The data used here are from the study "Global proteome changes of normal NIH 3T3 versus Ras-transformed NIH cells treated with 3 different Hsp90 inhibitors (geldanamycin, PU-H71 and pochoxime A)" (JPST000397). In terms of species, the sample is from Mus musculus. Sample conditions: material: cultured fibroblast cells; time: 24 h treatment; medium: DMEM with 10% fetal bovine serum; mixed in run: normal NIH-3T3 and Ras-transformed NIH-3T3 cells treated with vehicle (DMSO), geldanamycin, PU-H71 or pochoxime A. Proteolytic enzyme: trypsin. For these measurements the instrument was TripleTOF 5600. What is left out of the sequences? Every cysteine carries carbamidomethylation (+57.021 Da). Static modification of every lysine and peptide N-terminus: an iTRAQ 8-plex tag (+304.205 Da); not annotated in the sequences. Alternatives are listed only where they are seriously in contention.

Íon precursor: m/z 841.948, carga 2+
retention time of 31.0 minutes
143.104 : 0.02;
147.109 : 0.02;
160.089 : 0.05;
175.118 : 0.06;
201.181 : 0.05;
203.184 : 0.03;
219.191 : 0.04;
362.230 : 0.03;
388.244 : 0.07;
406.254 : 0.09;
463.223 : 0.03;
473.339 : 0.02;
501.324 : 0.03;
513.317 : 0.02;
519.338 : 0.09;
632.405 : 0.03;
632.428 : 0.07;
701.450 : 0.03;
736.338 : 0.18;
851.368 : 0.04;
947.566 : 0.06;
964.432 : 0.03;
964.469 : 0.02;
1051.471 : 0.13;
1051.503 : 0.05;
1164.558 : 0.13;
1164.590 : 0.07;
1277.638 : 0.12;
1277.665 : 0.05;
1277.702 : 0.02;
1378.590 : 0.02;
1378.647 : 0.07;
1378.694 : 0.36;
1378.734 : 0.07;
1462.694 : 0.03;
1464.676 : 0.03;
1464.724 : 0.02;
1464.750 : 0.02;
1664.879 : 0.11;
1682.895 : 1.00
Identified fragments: {"y1": 175.12, "y6": 736.34, "y7": 851.37, "y8": 964.47, "y9": 1051.47, "y10": 1164.56, "y11": 1277.67, "b1": 406.25, "b2": 519.34, "b3": 632.43, "b6": 947.57, "b2-18": 501.32, "b4-18": 701.45, "prec": 1682.90}
Peptide call: TIISLDTSQMNR 0.99
Theoretical neutral mass: 1681.8976 Da; Share of listed intensity explained: 58%; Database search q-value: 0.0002; Protein match: Alkyldihydroxyacetonephosphate synthase, peroxisomal (Agps, Q8C0I1); Position in protein: 241-252; Organism: Mus musculus; Precursor neutral mass: 1681.881 Da; Stretches of unproven order: T7-N11